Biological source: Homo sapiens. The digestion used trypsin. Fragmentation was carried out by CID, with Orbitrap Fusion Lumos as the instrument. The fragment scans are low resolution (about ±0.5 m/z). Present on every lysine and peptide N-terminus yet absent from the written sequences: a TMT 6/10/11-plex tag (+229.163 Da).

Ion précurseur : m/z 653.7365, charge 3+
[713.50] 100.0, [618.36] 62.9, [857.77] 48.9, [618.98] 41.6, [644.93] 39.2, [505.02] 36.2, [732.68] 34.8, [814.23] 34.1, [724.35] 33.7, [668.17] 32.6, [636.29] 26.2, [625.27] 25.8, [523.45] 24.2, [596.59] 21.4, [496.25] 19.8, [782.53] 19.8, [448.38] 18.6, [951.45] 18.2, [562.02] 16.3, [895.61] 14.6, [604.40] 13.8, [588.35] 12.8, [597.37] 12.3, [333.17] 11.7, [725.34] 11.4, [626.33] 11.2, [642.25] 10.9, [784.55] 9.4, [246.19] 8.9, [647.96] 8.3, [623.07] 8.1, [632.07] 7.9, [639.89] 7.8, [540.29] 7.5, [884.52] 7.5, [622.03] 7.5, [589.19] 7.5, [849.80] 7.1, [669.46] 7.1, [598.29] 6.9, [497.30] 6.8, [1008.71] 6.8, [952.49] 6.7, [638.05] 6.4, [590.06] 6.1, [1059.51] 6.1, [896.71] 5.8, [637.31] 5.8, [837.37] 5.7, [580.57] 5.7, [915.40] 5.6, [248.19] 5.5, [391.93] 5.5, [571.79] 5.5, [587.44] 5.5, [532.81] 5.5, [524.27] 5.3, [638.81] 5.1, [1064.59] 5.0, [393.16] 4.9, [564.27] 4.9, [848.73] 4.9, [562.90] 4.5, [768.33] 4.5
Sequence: VLGLGLLINLVEYSAR
ID confidence: 0.99
Modifications: only the fixed ones
Calculated monoisotopic mass: 1958.1767 Da
Precursor mass error: +5.6 ppm
Matched intensity: 52%
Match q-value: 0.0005
Measured neutral mass: 1958.188 Da
Order not shown by the fragments: V1-G5, A15-R16
Assignments: y2 246.19; y3 333.17; b7++ 448.38; y4 496.25; y4 iso1 497.30; b8++ 505.02; y9++ 532.81; b9++ 562.02; b10++ 618.36; y5 625.27; y5 iso1 626.33; p-H2O+++ 647.96; b11++ 668.17; b5 669.46; y6 724.35; y6 iso1 725.34; b12++ 732.68; b6 782.53; b13++ 814.23; y7 837.37; b14++ 857.77; b7 895.61; b7 iso1 896.71; y8 951.45; y8 iso1 952.49; b8 1008.71; y9 1064.59